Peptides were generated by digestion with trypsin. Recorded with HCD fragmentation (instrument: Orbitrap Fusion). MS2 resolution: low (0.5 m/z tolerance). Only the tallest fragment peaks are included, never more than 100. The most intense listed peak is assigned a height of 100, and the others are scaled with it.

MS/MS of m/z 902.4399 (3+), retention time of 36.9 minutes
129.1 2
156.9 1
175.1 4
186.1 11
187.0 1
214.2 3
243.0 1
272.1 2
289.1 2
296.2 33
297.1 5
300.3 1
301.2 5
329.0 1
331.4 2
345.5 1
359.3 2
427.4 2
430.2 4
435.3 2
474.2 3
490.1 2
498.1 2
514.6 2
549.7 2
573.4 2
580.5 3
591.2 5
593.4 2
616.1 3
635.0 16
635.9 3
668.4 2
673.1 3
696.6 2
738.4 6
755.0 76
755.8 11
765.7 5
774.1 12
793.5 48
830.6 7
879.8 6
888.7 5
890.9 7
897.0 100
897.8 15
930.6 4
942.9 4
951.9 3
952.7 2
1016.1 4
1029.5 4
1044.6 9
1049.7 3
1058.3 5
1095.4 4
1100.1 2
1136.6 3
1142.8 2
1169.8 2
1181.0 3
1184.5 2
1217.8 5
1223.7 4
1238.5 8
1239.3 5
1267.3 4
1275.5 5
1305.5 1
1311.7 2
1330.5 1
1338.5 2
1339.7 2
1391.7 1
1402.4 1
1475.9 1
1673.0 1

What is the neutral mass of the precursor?
The m/z less the proton mass (1.00728), all multiplied by 3, is 2704.298 Da.

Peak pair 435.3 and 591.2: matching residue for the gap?
The separation is 155.9, consistent with arginine (R) at residue mass 156.1.

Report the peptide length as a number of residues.
It contains 24 residues.

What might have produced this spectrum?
{"NVDDGTSDRQYSHALVAGIDRYPR": "almost certain"}

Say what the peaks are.
175.1 [y1], 186.1 [a2], 214.2 [b2], 296.2 [y4^2], 301.2 [a3], 435.3 [y3], 573.4 [y4-H2O], 580.5 [y10^2], 591.2 [y4], 616.1 [y11^2], 635.0 [y16^3], 738.4 [b13^2], 755.0 [y20^3], 774.1 [b14^2], 793.5 [y21^3], 830.6 [b15^2], 1029.5 [y9-NH3], 1058.3 [b20^2], 1217.8 [b22^2], 1338.5 [b12]

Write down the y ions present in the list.
y1, y3, y4, y10, y11, y16, y20 and y21.

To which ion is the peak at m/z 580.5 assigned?
Assignment for m/z 580.5: y10^2, i.e. the last 10 residues (LVAGIDRYPR), charge 2+.